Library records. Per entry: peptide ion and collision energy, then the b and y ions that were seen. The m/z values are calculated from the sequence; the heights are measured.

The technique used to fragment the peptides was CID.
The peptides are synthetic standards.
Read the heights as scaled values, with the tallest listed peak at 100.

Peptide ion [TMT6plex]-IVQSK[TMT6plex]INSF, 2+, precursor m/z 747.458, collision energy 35
mz 343.254 abund 62 = b1
mz 442.323 abund 40 = b2
mz 507.839 abund 91 = b5²⁺
mz 564.381 abund 80 = b6²⁺
mz 570.381 abund 33 = b3
mz 621.403 abund 95 = b7²⁺
mz 657.413 abund 13 = b4
mz 664.919 abund 59 = b8²⁺
mz 837.503 abund 18 = y5
mz 924.535 abund 46 = y6
mz 1014.671 abund 7 = b5
mz 1052.594 abund 53 = y7
mz 1127.755 abund 5 = b6
mz 1151.662 abund 100 = y8

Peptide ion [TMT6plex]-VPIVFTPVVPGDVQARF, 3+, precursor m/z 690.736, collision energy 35
mz 322.187 abund 2 = y2
mz 393.224 abund 9 = y3
mz 445.230 abund 66 = y8²⁺
mz 494.764 abund 11 = y9²⁺
mz 521.283 abund 5 = y4
mz 539.375 abund 5 = b3
mz 544.298 abund 5 = y10²⁺
mz 592.825 abund 52 = y11²⁺
mz 620.352 abund 5 = y5
mz 638.444 abund 22 = b4
mz 643.349 abund 14 = y12²⁺
mz 716.883 abund 3 = y13²⁺
mz 735.378 abund 3 = y6
mz 766.417 abund 2 = y14²⁺
mz 785.512 abund 11 = b5
mz 792.400 abund 6 = y7
mz 822.959 abund 3 = y15²⁺
mz 871.485 abund 2 = y16²⁺
mz 886.560 abund 46 = b6
mz 889.453 abund 100 = y8
mz 953.062 abund 3 = b16²⁺
mz 988.521 abund 9 = y9
mz 1082.681 abund 6 = b8
mz 1087.589 abund 3 = y10
mz 1181.750 abund 17 = b9
mz 1184.642 abund 14 = y11

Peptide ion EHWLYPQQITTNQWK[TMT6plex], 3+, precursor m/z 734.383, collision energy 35
mz 267.109 abund 3 = b2
mz 345.710 abund 2 = y3²⁺
mz 376.276 abund 70 = y1
mz 402.732 abund 5 = y4²⁺
mz 413.698 abund 1 = b6²⁺
mz 453.188 abund 15 = b3
mz 477.727 abund 2 = b7²⁺
mz 503.780 abund 17 = y6²⁺
mz 541.756 abund 14 = b8²⁺
mz 560.322 abund 12 = y7²⁺
mz 562.355 abund 100 = y2
mz 566.272 abund 17 = b4
mz 598.298 abund 30 = b9²⁺
mz 624.351 abund 10 = y8²⁺
mz 648.822 abund 12 = b10²⁺
mz 688.380 abund 5 = y9²⁺
mz 690.414 abund 49 = y3
mz 699.346 abund 16 = b11²⁺
mz 729.336 abund 8 = b5
mz 756.367 abund 11 = b12²⁺
mz 804.457 abund 25 = y4
mz 818.438 abund 30 = y11²⁺
mz 820.397 abund 40 = b13²⁺
mz 826.388 abund 2 = b6
mz 874.980 abund 4 = y12²⁺
mz 905.504 abund 36 = y5
mz 913.436 abund 53 = b14²⁺
mz 954.447 abund 6 = b7
mz 968.020 abund 7 = y13²⁺
mz 1006.552 abund 37 = y6
mz 1036.549 abund 1 = y14²⁺
mz 1082.505 abund 11 = b8
mz 1119.636 abund 5 = y7
mz 1195.589 abund 11 = b9
mz 1247.695 abund 4 = y8
mz 1296.637 abund 4 = b10
mz 1397.685 abund 2 = b11
mz 1511.728 abund 1 = b12

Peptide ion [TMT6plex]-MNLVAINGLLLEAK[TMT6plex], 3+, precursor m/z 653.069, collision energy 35
mz 376.276 abund 100 = y1
mz 401.765 abund 3 = y5²⁺
mz 447.313 abund 86 = y2
mz 458.307 abund 3 = y6²⁺
mz 486.818 abund 3 = y7²⁺
mz 543.840 abund 3 = y8²⁺
mz 576.355 abund 78 = y3
mz 588.338 abund 5 = b3
mz 600.382 abund 2 = y9²⁺
mz 635.900 abund 63 = y10²⁺
mz 687.406 abund 5 = b4
mz 689.440 abund 38 = y4
mz 741.977 abund 2 = y12²⁺
mz 758.443 abund 5 = b5
mz 802.524 abund 11 = y5
mz 871.527 abund 14 = b6
mz 985.570 abund 3 = b7
mz 1042.592 abund 3 = b8
mz 1155.676 abund 10 = b9
mz 1268.760 abund 5 = b10

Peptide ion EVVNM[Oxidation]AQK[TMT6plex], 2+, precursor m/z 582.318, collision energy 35
mz 229.118 abund 5 = b2
mz 328.187 abund 6 = b3
mz 361.707 abund 13 = y4²⁺
mz 376.276 abund 83 = y1
mz 418.729 abund 100 = y5²⁺
mz 442.230 abund 6 = b4
mz 468.263 abund 93 = y6²⁺
mz 504.334 abund 66 = y2
mz 517.797 abund 2 = y7²⁺
mz 575.371 abund 46 = y3
mz 589.265 abund 2 = b5
mz 660.302 abund 16 = b6
mz 722.407 abund 15 = y4
mz 788.361 abund 12 = b7
mz 836.450 abund 27 = y5
mz 935.518 abund 4 = y6
mz 1034.587 abund 1 = y7

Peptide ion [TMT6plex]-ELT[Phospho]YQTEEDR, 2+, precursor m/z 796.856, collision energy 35
mz 290.146 abund 10 = y2
mz 359.213 abund 15 = b1
mz 419.188 abund 11 = y3
mz 472.297 abund 9 = b2
mz 548.231 abund 5 = y4
mz 561.211 abund 2 = y8²⁺
mz 617.753 abund 3 = y9²⁺
mz 649.279 abund 18 = y5
mz 653.311 abund 5 = b3
mz 777.337 abund 20 = y6
mz 816.374 abund 4 = b4
mz 940.401 abund 100 = y7
mz 944.433 abund 13 = b5
mz 1045.480 abund 1 = b6
mz 1121.415 abund 2 = y8
mz 1174.523 abund 2 = b7
mz 1234.499 abund 5 = y9
mz 1303.566 abund 9 = b8
mz 1418.593 abund 14 = b9

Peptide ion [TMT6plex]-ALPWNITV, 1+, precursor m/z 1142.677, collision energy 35
mz 414.291 abund 32 = b2
mz 511.344 abund 13 = b3
mz 697.423 abund 12 = b4
mz 729.393 abund 23 = y6
mz 811.466 abund 57 = b5
mz 842.477 abund 15 = y7
mz 924.550 abund 100 = b6
mz 1025.598 abund 50 = b7